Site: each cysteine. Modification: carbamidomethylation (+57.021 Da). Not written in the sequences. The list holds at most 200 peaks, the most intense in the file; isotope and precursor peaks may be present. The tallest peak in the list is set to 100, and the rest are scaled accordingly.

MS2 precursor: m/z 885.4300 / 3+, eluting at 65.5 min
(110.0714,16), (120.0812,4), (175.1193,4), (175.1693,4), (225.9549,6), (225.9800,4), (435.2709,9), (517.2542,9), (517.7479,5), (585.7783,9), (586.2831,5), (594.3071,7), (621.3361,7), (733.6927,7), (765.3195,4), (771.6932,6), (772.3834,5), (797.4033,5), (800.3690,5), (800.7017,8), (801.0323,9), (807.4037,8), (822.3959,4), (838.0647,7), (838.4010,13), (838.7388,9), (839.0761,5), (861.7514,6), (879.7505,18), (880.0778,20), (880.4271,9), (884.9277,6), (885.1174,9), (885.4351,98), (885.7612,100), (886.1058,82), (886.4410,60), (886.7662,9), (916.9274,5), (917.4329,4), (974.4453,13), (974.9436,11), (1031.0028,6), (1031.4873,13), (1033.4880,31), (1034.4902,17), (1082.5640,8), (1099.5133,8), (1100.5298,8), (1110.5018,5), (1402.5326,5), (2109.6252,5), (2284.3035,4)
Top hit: AALSNHLDFLWTDHPEADADLFR, 99%
Mods: none | Precursor mass error: +4.5 ppm | Matched intensity: 39% | Cleavages seen: 14 of 22 | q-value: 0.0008 | Precursor neutral mass: 2653.268 Da | Stretches of unproven order: S4-N5, F9-L10, W11-D13, P15-E16, A17-D18, A19-D20, L21-F22
Marked peaks: 110.0714 = imm H, 120.0812 = imm F, 175.1193 = y(1), 435.2709 = y(3), 517.2542 = y(9)^2, 585.7783 = y(10)^2, 586.2831 = y(10)^2+i, 594.3071 = b(6), 621.3361 = y(5), 800.3690 = y(20)^3, 800.7017 = y(20)^3+i, 801.0323 = y(20)^3+2i, 807.4037 = y(7), 822.3959 = b(8), 838.0647 = y(21)^3, 838.4010 = y(21)^3+i, 838.7388 = y(21)^3+2i, 839.0761 = y(21)^3+3i, 861.7514 = y(22)^3, 879.7505 = prec-NH3^3, 880.0778 = prec-NH3^3+i, 916.9274 = y(15)^2, 917.4329 = y(15)^2+i, 974.4453 = y(16)^2, 974.9436 = y(16)^2+i, 1031.0028 = y(17)^2, 1033.4880 = y(9), 1034.4902 = y(9)+i, 1082.5640 = b(10), 1099.5133 = y(18)^2, 1110.5018 = b(20)^2

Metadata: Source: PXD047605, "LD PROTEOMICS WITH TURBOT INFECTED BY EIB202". Material from Scophthalmus maximus was analysed. Enzyme: trypsin. Spectra were acquired by HCD fragmentation; the instrument was Q Exactive HF.